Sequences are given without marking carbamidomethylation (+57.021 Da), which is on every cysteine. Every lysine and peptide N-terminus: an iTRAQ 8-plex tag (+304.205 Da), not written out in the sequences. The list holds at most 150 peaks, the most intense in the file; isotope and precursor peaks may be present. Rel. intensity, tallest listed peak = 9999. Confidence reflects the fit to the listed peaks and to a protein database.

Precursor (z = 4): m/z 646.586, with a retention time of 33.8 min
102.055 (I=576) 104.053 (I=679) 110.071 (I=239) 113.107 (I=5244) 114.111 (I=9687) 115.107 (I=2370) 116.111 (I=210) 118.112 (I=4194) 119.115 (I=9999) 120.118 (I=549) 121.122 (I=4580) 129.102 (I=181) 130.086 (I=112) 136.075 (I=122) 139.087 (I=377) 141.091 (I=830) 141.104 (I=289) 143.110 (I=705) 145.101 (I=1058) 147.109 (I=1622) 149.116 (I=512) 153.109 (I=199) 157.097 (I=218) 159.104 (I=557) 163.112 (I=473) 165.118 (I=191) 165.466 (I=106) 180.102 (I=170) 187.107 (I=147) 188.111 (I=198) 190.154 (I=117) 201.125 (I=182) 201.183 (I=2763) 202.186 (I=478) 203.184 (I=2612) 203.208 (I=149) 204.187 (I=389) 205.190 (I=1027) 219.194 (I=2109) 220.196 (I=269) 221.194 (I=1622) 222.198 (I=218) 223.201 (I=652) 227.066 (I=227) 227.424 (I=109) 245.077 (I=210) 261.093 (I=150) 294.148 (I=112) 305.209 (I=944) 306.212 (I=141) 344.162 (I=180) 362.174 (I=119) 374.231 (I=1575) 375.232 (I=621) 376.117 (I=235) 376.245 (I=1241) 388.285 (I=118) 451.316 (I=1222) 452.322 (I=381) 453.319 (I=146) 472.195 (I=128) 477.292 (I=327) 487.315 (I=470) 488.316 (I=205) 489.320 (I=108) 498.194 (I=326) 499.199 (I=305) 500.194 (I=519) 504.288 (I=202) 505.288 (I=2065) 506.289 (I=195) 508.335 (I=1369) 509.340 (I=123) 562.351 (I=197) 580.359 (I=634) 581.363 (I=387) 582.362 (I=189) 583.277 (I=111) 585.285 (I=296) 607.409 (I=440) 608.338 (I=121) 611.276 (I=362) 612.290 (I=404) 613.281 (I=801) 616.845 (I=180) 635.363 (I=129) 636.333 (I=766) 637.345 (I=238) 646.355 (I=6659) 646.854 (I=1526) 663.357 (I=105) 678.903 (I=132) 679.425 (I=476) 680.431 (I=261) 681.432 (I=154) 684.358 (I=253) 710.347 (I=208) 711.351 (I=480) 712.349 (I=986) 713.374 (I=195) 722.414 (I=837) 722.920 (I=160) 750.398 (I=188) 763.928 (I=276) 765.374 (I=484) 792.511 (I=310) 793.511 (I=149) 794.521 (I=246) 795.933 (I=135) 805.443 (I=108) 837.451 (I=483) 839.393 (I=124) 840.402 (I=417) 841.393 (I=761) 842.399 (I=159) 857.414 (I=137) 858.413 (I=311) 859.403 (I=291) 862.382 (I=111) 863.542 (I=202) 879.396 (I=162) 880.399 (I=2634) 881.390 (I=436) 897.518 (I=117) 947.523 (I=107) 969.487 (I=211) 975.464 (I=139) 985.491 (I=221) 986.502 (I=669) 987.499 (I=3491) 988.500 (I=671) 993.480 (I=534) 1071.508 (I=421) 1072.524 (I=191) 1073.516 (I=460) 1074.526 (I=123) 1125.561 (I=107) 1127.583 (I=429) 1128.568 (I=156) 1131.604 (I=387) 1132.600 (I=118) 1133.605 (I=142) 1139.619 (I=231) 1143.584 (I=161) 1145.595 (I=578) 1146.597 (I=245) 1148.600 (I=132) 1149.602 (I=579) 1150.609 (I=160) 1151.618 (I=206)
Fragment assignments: [(102.06, "immonium E"), (104.05, "immonium M"), (113.11, "reporter ion"), (114.11, "reporter ion"), (115.11, "reporter ion"), (116.11, "reporter ion"), (118.11, "reporter ion"), (119.12, "reporter ion"), (120.12, "reporter ion"), (121.12, "reporter ion"), (305.21, "intact tag"), (306.21, "intact tag iso1"), (376.12, "MED internal"), (376.25, "b1"), (451.32, "y1"), (452.32, "y1 iso1"), (477.29, "a2"), (505.29, "b2"), (506.29, "b2 iso1"), (508.34, "y2"), (509.34, "y2 iso1"), (607.41, "y3"), (608.34, "a3"), (635.36, "SKD internal"), (636.33, "b3"), (663.36, "KDD internal"), (678.90, "y7 2+"), (722.41, "y8 2+"), (722.92, "y8 2+ iso1"), (763.93, "y9-CH4SO 2+"), (765.37, "b4"), (795.93, "y9 2+"), (837.45, "y5"), (862.38, "b5-H2O"), (880.40, "b5"), (975.46, "b6-H2O"), (993.48, "b6")]
Interpretation: AEMEDLM(ox)SSKDDVGK
Confidence in the match: 99%
PTMs: oxidation on M7; Calculated monoisotopic mass: 2582.3336 Da; Explained intensity: 49%; Cleavages seen: 12 of 14; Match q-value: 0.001

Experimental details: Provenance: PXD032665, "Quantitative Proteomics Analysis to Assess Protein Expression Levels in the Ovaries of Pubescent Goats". The biological material was derived from Capra hircus. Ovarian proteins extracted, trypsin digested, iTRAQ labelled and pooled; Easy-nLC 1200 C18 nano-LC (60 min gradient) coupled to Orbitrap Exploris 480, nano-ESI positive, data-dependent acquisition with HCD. Proteins were subjected to digestion with trypsin.